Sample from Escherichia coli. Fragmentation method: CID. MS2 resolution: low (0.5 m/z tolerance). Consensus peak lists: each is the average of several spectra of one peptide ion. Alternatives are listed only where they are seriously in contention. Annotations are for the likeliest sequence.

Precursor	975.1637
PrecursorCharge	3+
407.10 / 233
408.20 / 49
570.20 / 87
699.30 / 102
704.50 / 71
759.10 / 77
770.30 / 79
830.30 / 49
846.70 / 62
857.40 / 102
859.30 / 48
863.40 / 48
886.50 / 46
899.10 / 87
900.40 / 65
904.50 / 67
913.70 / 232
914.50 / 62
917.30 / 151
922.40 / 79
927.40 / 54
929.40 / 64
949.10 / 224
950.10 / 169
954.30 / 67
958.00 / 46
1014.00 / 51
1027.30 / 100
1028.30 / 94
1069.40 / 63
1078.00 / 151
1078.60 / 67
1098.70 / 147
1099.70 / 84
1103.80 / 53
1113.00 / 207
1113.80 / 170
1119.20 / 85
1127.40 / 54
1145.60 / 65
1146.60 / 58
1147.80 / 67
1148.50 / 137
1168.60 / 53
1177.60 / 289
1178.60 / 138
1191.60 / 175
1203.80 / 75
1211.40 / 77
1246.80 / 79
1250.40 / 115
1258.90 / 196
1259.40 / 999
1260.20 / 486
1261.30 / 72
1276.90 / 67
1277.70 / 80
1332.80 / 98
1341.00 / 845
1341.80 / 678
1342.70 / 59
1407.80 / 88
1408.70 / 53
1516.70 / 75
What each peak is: 407.10 -> y(3), 408.20 -> y(3) 13C, 570.20 -> y(4), 699.30 -> y(5), 704.50 -> y(12)^2, 770.30 -> y(6), 857.40 -> b(14)^2 or a(7), 904.50 -> b(15)-18^2, 913.70 -> b(15)^2, 949.10 -> b(16)^2, 1027.30 -> y(8), 1078.00 -> b(18)^2, 1098.70 -> y(9), 1099.70 -> y(9) 13C, 1113.00 -> b(19)^2, 1145.60 -> b(9), 1168.60 -> b(20)-18^2, 1177.60 -> b(20)^2, 1250.40 -> b(21)-18^2, 1259.40 -> b(21)^2, 1276.90 -> y(21)^2, 1341.00 -> b(22)^2 or y(22)^2, 1407.80 -> y(12), 1408.70 -> y(12) 13C, 1516.70 -> b(12)
Putative peptide: ELEPYRPLFIEEPVLAEQAEYYPK
Probability correct: 0.99
PTMs: none
Elemental formula: C138H203N29O41
Calculated monoisotopic mass: 2922.4691 Da
Protein's organism: Escherichia coli